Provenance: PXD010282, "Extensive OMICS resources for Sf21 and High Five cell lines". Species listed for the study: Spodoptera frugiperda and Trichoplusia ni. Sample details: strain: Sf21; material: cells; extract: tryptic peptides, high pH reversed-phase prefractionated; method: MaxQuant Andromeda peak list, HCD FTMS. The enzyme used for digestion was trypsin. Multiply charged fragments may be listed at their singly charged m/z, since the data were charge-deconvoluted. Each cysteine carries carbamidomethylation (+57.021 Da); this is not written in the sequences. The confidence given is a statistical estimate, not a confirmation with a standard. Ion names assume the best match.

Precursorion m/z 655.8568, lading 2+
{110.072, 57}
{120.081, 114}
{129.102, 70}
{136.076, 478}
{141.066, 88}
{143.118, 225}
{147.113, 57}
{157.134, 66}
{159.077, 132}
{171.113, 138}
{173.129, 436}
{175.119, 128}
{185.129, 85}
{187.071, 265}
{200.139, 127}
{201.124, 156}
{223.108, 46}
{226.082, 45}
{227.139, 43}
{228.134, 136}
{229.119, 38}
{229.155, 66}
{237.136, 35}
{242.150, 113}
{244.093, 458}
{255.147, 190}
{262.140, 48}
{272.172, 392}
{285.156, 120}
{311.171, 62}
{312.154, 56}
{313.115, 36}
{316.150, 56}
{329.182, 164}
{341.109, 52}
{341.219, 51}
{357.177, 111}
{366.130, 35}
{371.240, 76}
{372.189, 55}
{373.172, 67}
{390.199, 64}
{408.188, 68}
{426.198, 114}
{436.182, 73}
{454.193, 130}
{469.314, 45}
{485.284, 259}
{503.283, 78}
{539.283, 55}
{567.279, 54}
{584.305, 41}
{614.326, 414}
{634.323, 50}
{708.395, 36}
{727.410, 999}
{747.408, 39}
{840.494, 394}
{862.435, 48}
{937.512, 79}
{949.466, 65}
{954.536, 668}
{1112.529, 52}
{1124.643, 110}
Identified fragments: 143.118 is int. GL-CO, 159.077 is a2+, 171.113 is int. GL, 175.119 is y1+, 187.071 is b2+, 200.139 is int. LN-CO, 226.082 is b3-H2O+, 228.134 is int. LN, 244.093 is b3+, 255.147 is y2-NH3+, 272.172 is y2+, 285.156 is int. GLN, 311.171 is int. NVP, 329.182 is a4+, 341.219 is int. LNI, 357.177 is b4+, 371.240 is y3+, 454.193 is b5-NH3+, 485.284 is y4+, 567.279 is b6-NH3+, 584.305 is b6+, 614.326 is y5+, 727.410 is y6+, 840.494 is y7+, 937.512 is y8-NH3+, 954.536 is y8+, 1124.643 is y10+
Proposed peptide: GEGLNILENVPR, probability 99%
PTMs: none; Formula: C56H95N17O19; Precursor error: +0.0 ppm; Intensity explained: 66%; Cleavages seen: 10 of 11; Protein match: Zinc finger CCHC domain-containing protein 7 (LOC118272817, A0A9R0D9R5); Residues: 33-44; Protein's organism: Spodoptera frugiperda; Residues whose order the peaks leave open: G1-E2